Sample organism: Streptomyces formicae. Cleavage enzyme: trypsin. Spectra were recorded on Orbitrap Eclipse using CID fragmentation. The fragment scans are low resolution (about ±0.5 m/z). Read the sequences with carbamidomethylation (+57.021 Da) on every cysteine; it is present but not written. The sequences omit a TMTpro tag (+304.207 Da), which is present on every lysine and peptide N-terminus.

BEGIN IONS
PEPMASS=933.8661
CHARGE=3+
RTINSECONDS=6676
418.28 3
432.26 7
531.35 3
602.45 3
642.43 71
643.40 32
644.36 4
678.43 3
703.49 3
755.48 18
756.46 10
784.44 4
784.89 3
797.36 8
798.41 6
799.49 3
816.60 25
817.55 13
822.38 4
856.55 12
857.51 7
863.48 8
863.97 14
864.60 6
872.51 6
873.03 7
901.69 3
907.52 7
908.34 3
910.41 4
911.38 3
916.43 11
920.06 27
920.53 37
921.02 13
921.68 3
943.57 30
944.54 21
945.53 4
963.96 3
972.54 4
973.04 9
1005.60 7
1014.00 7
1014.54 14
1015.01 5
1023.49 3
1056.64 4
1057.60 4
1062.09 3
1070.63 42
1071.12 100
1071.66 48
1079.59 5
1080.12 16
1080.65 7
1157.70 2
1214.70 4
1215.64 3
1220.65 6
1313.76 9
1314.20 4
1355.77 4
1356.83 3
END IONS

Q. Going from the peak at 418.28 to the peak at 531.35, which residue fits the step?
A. A residue mass of 113.08, that of leucine or isoleucine (L/I), matches the observed gap of 113.07.

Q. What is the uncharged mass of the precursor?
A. M = (m/z − 1.00728) × 3 = 2798.576 Da.

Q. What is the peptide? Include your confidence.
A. LLATLLPDDVTEGTISTLPIAWR
Conf.: 0.99

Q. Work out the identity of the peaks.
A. 642.43 y5, 1070.63 b18-H2O++, 643.40 y5 13C, 943.57 y8, 920.06 b15-H2O++, 816.60 b5, 944.54 y8 13C, 755.48 y6, 1014.54 b17-H2O++ or b17-NH3++, 817.55 b5 13C, 856.55 y7, 756.46 y6 13C, 973.04 b16++, 863.48 b14-H2O++, 432.26 y3, 857.51 y7 13C, 872.51 b14++, 1355.77 b10, 1056.64 y9, 1214.70 y11, 1215.64 y11 13C, 901.69 a6, 1356.83 b10 13C, 602.45 b3, 703.49 b4, 531.35 b2, 418.28 b1, 1157.70 y10

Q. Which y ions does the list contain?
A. y3, y5, y6, y7, y8, y9, y10 and y11.